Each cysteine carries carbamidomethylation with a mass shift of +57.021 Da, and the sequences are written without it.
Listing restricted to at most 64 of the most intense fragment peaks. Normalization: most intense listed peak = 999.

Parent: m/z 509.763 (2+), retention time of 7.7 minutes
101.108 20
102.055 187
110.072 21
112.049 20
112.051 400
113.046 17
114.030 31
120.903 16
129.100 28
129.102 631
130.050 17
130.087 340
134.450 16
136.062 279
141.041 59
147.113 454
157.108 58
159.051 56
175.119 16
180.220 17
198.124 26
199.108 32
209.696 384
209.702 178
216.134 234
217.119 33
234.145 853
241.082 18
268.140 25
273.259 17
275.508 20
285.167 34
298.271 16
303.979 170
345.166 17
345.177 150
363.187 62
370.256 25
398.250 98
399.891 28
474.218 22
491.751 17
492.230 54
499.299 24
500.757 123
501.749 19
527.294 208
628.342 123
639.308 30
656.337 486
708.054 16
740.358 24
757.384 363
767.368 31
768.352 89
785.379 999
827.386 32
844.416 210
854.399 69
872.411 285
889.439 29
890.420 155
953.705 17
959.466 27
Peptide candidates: {"RQLEEESK": "99%"}
Formula: C41H71N13O17; Bonds covered: 6 of 7; Precursor neutral mass: 1017.511 Da; Stretches of unproven order: R1-Q2
Ion assignments: 101.108 immonium K | 102.055 immonium E | 129.102 y1-H2O | 130.087 y1-NH3 | 147.113 y1 | 216.134 y2-H2O | 217.119 y2-NH3 | 234.145 y2 | 268.140 b2-NH3 | 285.167 b2 | 345.177 y3-H2O | 363.187 y3 | 370.256 a3 | 398.250 b3 | 474.218 y4-H2O | 492.230 y4 | 499.299 a4 | 500.757 p-H2O 2+ | 527.294 b4 | 628.342 a5 | 639.308 b5-NH3 | 656.337 b5 | 757.384 a6 | 767.368 b6-H2O | 768.352 b6-NH3 | 785.379 b6 | 844.416 a7 | 854.399 b7-H2O | 872.411 b7

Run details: This sample is of Mus musculus origin. The sample: material: brain hemisphere dissociated cells; genotype: wild type (R6/2 littermate); treatment: not cross-linked; extract: oligo(dT) pull-down of RNA-bound peptides; method: Q Exactive HF, C18 nanoLC, DDA. Digested with trypsin. MS2 fragmentation method: HCD.